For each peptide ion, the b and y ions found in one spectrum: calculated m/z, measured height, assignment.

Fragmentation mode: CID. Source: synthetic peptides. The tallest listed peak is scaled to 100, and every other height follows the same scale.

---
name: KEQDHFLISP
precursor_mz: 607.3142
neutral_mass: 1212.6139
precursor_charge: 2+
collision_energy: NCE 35
mzs: [203.103, 258.145, 316.187, 357.203, 386.203, 393.182, 429.271, 449.725, 478.745, 501.230, 506.267, 543.267, 549.783, 576.339, 638.289, 713.398, 785.358, 828.425, 898.442, 956.484, 1011.526, 1085.526, 1098.558]
intensities: [7, 1, 2, 1, 1, 1, 1, 6, 2, 3, 23, 4, 100, 9, 4, 2, 5, 2, 7, 1, 27, 3, 8]
annotation: ["y2", "b2", "y3", "y6(2+)", "b3", "b6(2+)", "y4", "b7(2+)", "y8(2+)", "b4", "b8(2+)", "y9(2+)", "b9(2+)", "y5", "b5", "y6", "b6", "y7", "b7", "y8", "b8", "y9", "b9"]

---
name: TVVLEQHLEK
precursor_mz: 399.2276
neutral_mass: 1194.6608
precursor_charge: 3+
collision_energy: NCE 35
mzs: [138.581, 201.123, 276.155, 300.192, 389.239, 392.203, 404.222, 413.276, 448.745, 460.764, 498.280, 525.285, 526.298, 542.318, 547.814, 654.357, 670.377, 783.400, 807.436, 896.484, 920.520, 995.552]
intensities: [1, 50, 1, 5, 1, 1, 1, 1, 18, 1, 100, 1, 2, 1, 5, 2, 1, 6, 1, 1, 1, 1]
annotation: ["y2(2+)", "b2", "y2", "b3", "y3", "y6(2+)", "b7(2+)", "b4", "y7(2+)", "b8(2+)", "y8(2+)", "b9(2+)", "y4", "b5", "y9(2+)", "y5", "b6", "y6", "b7", "y7", "b8", "y8"]

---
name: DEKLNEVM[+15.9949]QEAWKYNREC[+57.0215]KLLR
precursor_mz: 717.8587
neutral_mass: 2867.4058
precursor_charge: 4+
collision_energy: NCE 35
mzs: [201.147, 245.077, 265.195, 273.490, 288.203, 325.524, 345.210, 363.538, 365.174, 373.172, 401.287, 460.591, 486.256, 488.226, 522.617, 529.382, 544.803, 546.296, 552.255, 589.310, 594.279, 600.299, 626.335, 631.997, 632.293, 652.295, 681.008, 689.413, 690.382, 727.341, 729.341, 745.335, 757.045, 780.684, 783.422, 795.060, 809.383, 818.455, 818.941, 823.383, 828.410, 832.754, 861.077, 875.453, 883.462, 890.914, 898.772, 918.467, 947.491, 947.936, 974.556, 975.445, 1021.009, 1070.543, 1088.599, 1090.507, 1103.504, 1135.064, 1170.523, 1232.546, 1234.570, 1248.628, 1251.663, 1303.583, 1312.675, 1347.654, 1489.663, 1636.874]
intensities: [1, 2, 1, 1, 1, 2, 2, 1, 1, 3, 2, 1, 12, 3, 5, 2, 4, 11, 3, 3, 3, 6, 32, 5, 5, 11, 26, 100, 38, 2, 7, 5, 12, 4, 39, 57, 3, 4, 37, 7, 10, 26, 3, 31, 12, 3, 6, 3, 24, 24, 2, 4, 15, 7, 1, 1, 3, 1, 1, 1, 1, 1, 1, 1, 1, 1, 1, 1]
annotation: ["y3(2+)", "b2", "y4(2+)", "y6(3+)", "y2", "y7(3+)", "y5(2+)", "y8(3+)", "b6(2+)", "b3", "y3", "y10(3+)", "b4", "b8(2+)", "y11(3+)", "y4", "y8(2+)", "y12(3+)", "b9(2+)", "y13(3+)", "b14(3+)", "b5", "y9(2+)", "y14(3+)", "b15(3+)", "b11(2+)", "y15(3+)", "y5", "y10(2+)", "b17(3+)", "b6", "b12(2+)", "y17(3+)", "b18(3+)", "y11(2+)", "y18(3+)", "b13(2+)", "y6", "y12(2+)", "b19(3+)", "b7", "y19(3+)", "b20(3+)", "y20(3+)", "y13(2+)", "b14(2+)", "b21(3+)", "y21(3+)", "y14(2+)", "b15(2+)", "y7", "b8", "y15(2+)", "y16(2+)", "y8", "b17(2+)", "b9", "y17(2+)", "b18(2+)", "b10", "b19(2+)", "y19(2+)", "y9", "b11", "y20(2+)", "b21(2+)", "b12", "y12"]

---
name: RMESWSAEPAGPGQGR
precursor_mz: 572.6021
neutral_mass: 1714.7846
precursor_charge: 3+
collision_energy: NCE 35
mzs: [175.119, 209.099, 209.114, 232.140, 257.640, 286.151, 288.149, 321.670, 360.199, 370.196, 389.171, 417.191, 417.220, 424.690, 434.717, 470.236, 489.211, 504.223, 513.752, 514.273, 537.737, 571.295, 601.767, 606.791, 642.332, 650.293, 650.307, 678.804, 690.303, 714.829, 739.385, 742.833, 771.344, 777.335, 780.349, 848.372, 868.427, 939.464, 977.415, 1026.496, 1074.467, 1145.504, 1202.526]
intensities: [1, 1, 1, 4, 5, 4, 3, 1, 2, 100, 2, 5, 5, 7, 9, 6, 50, 3, 5, 22, 20, 1, 27, 2, 7, 1, 1, 4, 9, 7, 57, 10, 7, 7, 3, 9, 3, 1, 42, 1, 1, 2, 2]
annotation: ["y1", "b3(2+)", "y4(2+)", "y2", "y5(2+)", "y6(2+)", "b2", "y7(2+)", "y3", "y8(2+)", "b6(2+)", "b3", "y4", "b7(2+)", "y9(2+)", "y10(2+)", "b8(2+)", "b4", "y11(2+)", "y5", "b9(2+)", "y6", "b11(2+)", "y12(2+)", "y7", "b12(2+)", "y13(2+)", "b13(2+)", "b5", "y14(2+)", "y8", "b14(2+)", "b15(2+)", "b6", "y15(2+)", "b7", "y9", "y10", "b8", "y11", "b9", "b10", "b11"]

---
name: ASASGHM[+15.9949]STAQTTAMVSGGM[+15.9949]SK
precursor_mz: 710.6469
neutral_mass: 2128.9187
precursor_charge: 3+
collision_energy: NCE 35
mzs: [234.145, 256.117, 317.146, 341.165, 373.150, 374.167, 381.180, 406.686, 438.202, 442.204, 459.193, 492.728, 495.223, 511.226, 523.222, 543.252, 573.746, 582.255, 607.281, 624.270, 642.800, 658.261, 659.788, 681.324, 693.324, 725.308, 745.293, 774.843, 810.357, 812.364, 818.359, 846.341, 846.869, 875.380, 878.887, 883.401, 907.398, 917.378, 948.898, 950.914, 984.449, 986.432, 992.414, 1045.437, 1085.497, 1146.484, 1213.555, 1247.532, 1318.569, 1449.610]
intensities: [4, 1, 2, 2, 1, 2, 8, 3, 19, 1, 4, 3, 100, 3, 6, 4, 10, 96, 11, 24, 15, 6, 53, 56, 45, 35, 2, 91, 10, 60, 49, 13, 13, 19, 1, 31, 2, 5, 44, 2, 12, 5, 21, 5, 5, 2, 1, 2, 1, 1]
annotation: ["y2", "b6(2+)", "b4", "y7(2+)", "b8(2+)", "b5", "y3", "y8(2+)", "y4", "y9(2+)", "b10(2+)", "y10(2+)", "y5", "b6", "b11(2+)", "y11(2+)", "b12(2+)", "y6", "y12(2+)", "b13(2+)", "y13(2+)", "b7", "b14(2+)", "y7", "y14(2+)", "b15(2+)", "b8", "b16(2+)", "y16(2+)", "y8", "b17(2+)", "b9", "b18(2+)", "b19(2+)", "y17(2+)", "y9", "y18(2+)", "b10", "b20(2+)", "y19(2+)", "y10", "y20(2+)", "b21(2+)", "b11", "y11", "b12", "y12", "b13", "b14", "b15"]

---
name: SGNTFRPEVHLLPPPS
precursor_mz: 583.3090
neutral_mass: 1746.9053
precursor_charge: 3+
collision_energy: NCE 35
mzs: [203.103, 259.104, 300.155, 332.164, 360.151, 397.208, 430.255, 445.212, 494.746, 494.777, 510.292, 543.303, 563.275, 619.817, 621.354, 623.376, 663.321, 676.359, 694.888, 724.886, 745.412, 760.374, 760.435, 773.412, 802.433, 830.944, 859.504, 889.416, 988.485, 988.546, 1125.544, 1238.628, 1351.712]
intensities: [9, 1, 3, 1, 1, 15, 1, 1, 4, 4, 6, 2, 8, 17, 1, 1, 3, 58, 1, 87, 2, 1, 1, 100, 1, 2, 1, 10, 3, 3, 1, 1, 1]
annotation: ["y2", "b3", "y3", "b6(2+)", "b4", "y4", "y8(2+)", "b8(2+)", "b9(2+)", "y9(2+)", "y5", "y10(2+)", "b10(2+)", "b11(2+)", "y11(2+)", "y6", "b6", "b12(2+)", "y12(2+)", "b13(2+)", "y13(2+)", "b7", "y7", "b14(2+)", "y14(2+)", "y15(2+)", "y8", "b8", "b9", "y9", "b10", "b11", "b12"]

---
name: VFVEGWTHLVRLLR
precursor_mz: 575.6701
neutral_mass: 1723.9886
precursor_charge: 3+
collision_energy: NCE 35
mzs: [175.119, 201.147, 247.144, 279.198, 288.203, 328.732, 346.213, 385.274, 401.287, 453.803, 475.255, 504.327, 532.277, 535.277, 557.388, 584.811, 597.367, 625.878, 690.399, 718.356, 719.404, 739.933, 769.541, 775.946, 813.467, 819.404, 906.600, 956.462, 1007.647, 1069.547, 1168.615, 1324.716]
intensities: [1, 1, 11, 1, 1, 1, 4, 1, 1, 3, 3, 4, 4, 1, 10, 1, 5, 28, 47, 1, 1, 100, 1, 2, 15, 1, 2, 1, 1, 1, 1, 1]
annotation: ["y1", "y3(2+)", "b2", "y4(2+)", "y2", "y5(2+)", "b3", "y6(2+)", "y3", "y7(2+)", "b4", "y8(2+)", "b5", "b9(2+)", "y4", "b10(2+)", "y9(2+)", "y10(2+)", "y11(2+)", "b6", "b12(2+)", "y12(2+)", "y6", "b13(2+)", "y13(2+)", "b7", "y7", "b8", "y8", "b9", "b10", "b11"]

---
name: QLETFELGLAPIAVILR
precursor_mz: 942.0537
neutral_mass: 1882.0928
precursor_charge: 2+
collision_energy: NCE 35
mzs: [288.203, 371.193, 401.287, 472.240, 483.329, 500.355, 511.840, 568.382, 571.393, 619.309, 684.477, 706.437, 748.351, 756.961, 781.529, 821.482, 852.567, 861.435, 918.457, 965.651, 1022.672, 1031.541, 1102.578, 1135.756, 1264.799, 1312.715, 1383.752, 1411.867, 1482.820, 1512.915, 1595.904, 1641.957, 1708.988]
intensities: [3, 1, 10, 7, 7, 7, 3, 11, 8, 12, 8, 10, 15, 7, 60, 8, 100, 18, 12, 12, 42, 24, 29, 19, 8, 3, 3, 7, 4, 4, 1, 9, 4]
annotation: ["y2", "b3", "y3", "b4", "y9(2+)", "y4", "y10(2+)", "y11(2+)", "y5", "b5", "y6", "y13(2+)", "b6", "y14(2+)", "y7", "y15(2+)", "y8", "b7", "b8", "y9", "y10", "b9", "b10", "y11", "y12", "b12", "b13", "y13", "b14", "y14", "b15", "y15", "b16"]

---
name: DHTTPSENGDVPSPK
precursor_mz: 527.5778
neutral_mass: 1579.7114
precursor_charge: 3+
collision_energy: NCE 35
mzs: [147.113, 166.102, 214.629, 228.098, 244.166, 253.093, 264.163, 276.624, 320.140, 321.676, 331.198, 350.187, 354.141, 384.662, 407.209, 428.250, 441.683, 455.188, 470.194, 471.730, 515.246, 527.319, 527.707, 552.241, 563.772, 577.241, 614.296, 625.768, 639.273, 642.346, 664.820, 669.284, 699.367, 717.810, 733.350, 768.316, 813.410, 882.359, 939.380, 942.453, 1054.407, 1153.476]
intensities: [1, 1, 2, 1, 15, 10, 7, 2, 10, 3, 13, 10, 2, 39, 23, 100, 50, 45, 63, 12, 38, 1, 1, 14, 14, 99, 5, 12, 39, 27, 19, 7, 52, 4, 5, 70, 36, 4, 3, 2, 14, 3]
annotation: ["y1", "y3(2+)", "y4(2+)", "b4(2+)", "y2", "b2", "y5(2+)", "b5(2+)", "b6(2+)", "y6(2+)", "y3", "y7(2+)", "b3", "b7(2+)", "y8(2+)", "y4", "b8(2+)", "b4", "b9(2+)", "y9(2+)", "y10(2+)", "y5", "b10(2+)", "b5", "y11(2+)", "b11(2+)", "y12(2+)", "b12(2+)", "b6", "y6", "y13(2+)", "b13(2+)", "y7", "b14(2+)", "y14(2+)", "b7", "y8", "b8", "b9", "y9", "b10", "b11"]

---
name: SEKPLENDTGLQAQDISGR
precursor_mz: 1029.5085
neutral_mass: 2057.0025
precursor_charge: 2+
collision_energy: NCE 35
mzs: [319.172, 345.177, 432.257, 442.230, 494.265, 547.283, 555.314, 592.793, 656.823, 675.342, 684.356, 692.341, 746.379, 752.355, 756.370, 798.399, 808.897, 813.884, 857.424, 870.426, 874.438, 913.426, 921.471, 985.993, 987.522, 1014.474, 1044.543, 1071.495, 1145.591, 1184.579, 1260.618, 1312.638, 1374.661, 1383.675, 1503.703, 1511.734, 1616.787, 1626.761, 1713.840, 1739.845, 1826.877, 1841.935, 1883.898]
intensities: [5, 1, 25, 2, 1, 13, 4, 1, 1, 12, 11, 1, 35, 1, 1, 6, 1, 1, 62, 1, 28, 46, 72, 5, 14, 8, 33, 3, 87, 12, 23, 15, 53, 8, 23, 10, 8, 26, 100, 11, 4, 1, 2]
annotation: ["y3", "b3", "y4", "b4", "y9(2+)", "y5", "b5", "b11(2+)", "b12(2+)", "y6", "b6", "b13(2+)", "y7", "y14(2+)", "b14(2+)", "b7", "y15(2+)", "b15(2+)", "y16(2+)", "b16(2+)", "y8", "b8", "y17(2+)", "y18(2+)", "y9", "b9", "y10", "b10", "y11", "b11", "y12", "b12", "y13", "b13", "y14", "b14", "y15", "b15", "y16", "b16", "b17", "y17", "b18"]

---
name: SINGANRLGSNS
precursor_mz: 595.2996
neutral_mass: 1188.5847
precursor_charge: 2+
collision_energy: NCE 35
mzs: [201.123, 220.093, 307.125, 315.166, 317.169, 357.188, 364.146, 372.188, 374.191, 438.220, 442.241, 443.225, 477.230, 495.242, 542.778, 551.784, 557.268, 633.331, 713.369, 747.374, 818.411, 826.453, 875.433, 883.474, 970.506, 989.476, 1084.549, 1102.560]
intensities: [8, 7, 6, 6, 1, 2, 15, 5, 1, 1, 8, 7, 35, 100, 47, 13, 7, 13, 32, 38, 11, 60, 32, 24, 20, 41, 1, 1]
annotation: ["b2", "y2", "y3", "b3", "y6(2+)", "b7(2+)", "y4", "b4", "y7(2+)", "y9(2+)", "b9(2+)", "b5", "y5", "y10(2+)", "b11(2+)", "y11(2+)", "b6", "y6", "b7", "y7", "y8", "b8", "y9", "b9", "b10", "y10", "b11", "y11"]

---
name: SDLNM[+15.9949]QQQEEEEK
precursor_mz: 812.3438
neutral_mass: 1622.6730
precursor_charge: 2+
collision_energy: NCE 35
mzs: [276.155, 316.150, 396.175, 405.198, 430.193, 460.204, 524.233, 534.241, 577.229, 597.751, 654.772, 663.283, 705.287, 711.314, 768.828, 791.342, 833.346, 919.400, 961.404, 1047.459, 1090.447, 1194.494, 1219.490, 1308.537, 1348.532, 1421.621, 1477.575]
intensities: [13, 4, 1, 20, 7, 1, 1, 45, 21, 12, 100, 53, 17, 87, 2, 56, 19, 54, 20, 57, 22, 45, 27, 17, 17, 1, 18]
annotation: ["y2", "b3", "y6(2+)", "y3", "b4", "y7(2+)", "y8(2+)", "y4", "b5", "y9(2+)", "y10(2+)", "y5", "b6", "y11(2+)", "y12(2+)", "y6", "b7", "y7", "b8", "y8", "b9", "y9", "b10", "y10", "b11", "y11", "b12"]

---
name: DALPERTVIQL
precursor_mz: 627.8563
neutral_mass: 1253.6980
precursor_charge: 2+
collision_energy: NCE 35
mzs: [187.071, 260.160, 300.155, 365.235, 373.245, 392.203, 397.208, 429.756, 441.738, 472.313, 478.282, 498.280, 526.251, 534.824, 562.309, 570.343, 573.361, 682.352, 729.462, 783.400, 858.504, 882.468, 955.557, 995.552, 1068.641, 1123.611]
intensities: [4, 21, 20, 1, 15, 1, 1, 1, 3, 2, 100, 9, 4, 23, 84, 3, 2, 4, 3, 4, 1, 41, 87, 75, 1, 3]
annotation: ["b2", "y2", "b3", "y6(2+)", "y3", "b7(2+)", "b4", "y7(2+)", "b8(2+)", "y4", "y8(2+)", "b9(2+)", "b5", "y9(2+)", "b10(2+)", "y10(2+)", "y5", "b6", "y6", "b7", "y7", "b8", "y8", "b9", "y9", "b10"]

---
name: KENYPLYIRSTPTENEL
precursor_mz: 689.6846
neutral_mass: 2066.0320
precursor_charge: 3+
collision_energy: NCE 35
mzs: [258.145, 261.145, 268.129, 316.656, 372.188, 373.198, 375.187, 504.230, 511.271, 535.251, 580.301, 589.322, 605.278, 632.304, 632.838, 683.362, 702.330, 718.375, 731.888, 745.388, 766.901, 782.412, 803.378, 846.933, 890.410, 903.955, 908.451, 968.476, 1021.535, 1046.511, 1159.595, 1177.636, 1264.668, 1365.716]
intensities: [1, 3, 1, 1, 2, 2, 5, 3, 2, 2, 4, 20, 3, 2, 13, 19, 24, 1, 1, 2, 2, 26, 2, 58, 5, 34, 2, 100, 1, 1, 1, 1, 1, 1]
annotation: ["b2", "y2", "b4(2+)", "b5(2+)", "b3", "b6(2+)", "y3", "y4", "b8(2+)", "b4", "y10(2+)", "b9(2+)", "y5", "b5", "b10(2+)", "b11(2+)", "y6", "y12(2+)", "b12(2+)", "b6", "y13(2+)", "b13(2+)", "y7", "b14(2+)", "y8", "b15(2+)", "b7", "b16(2+)", "b8", "y9", "y10", "b9", "b10", "b11"]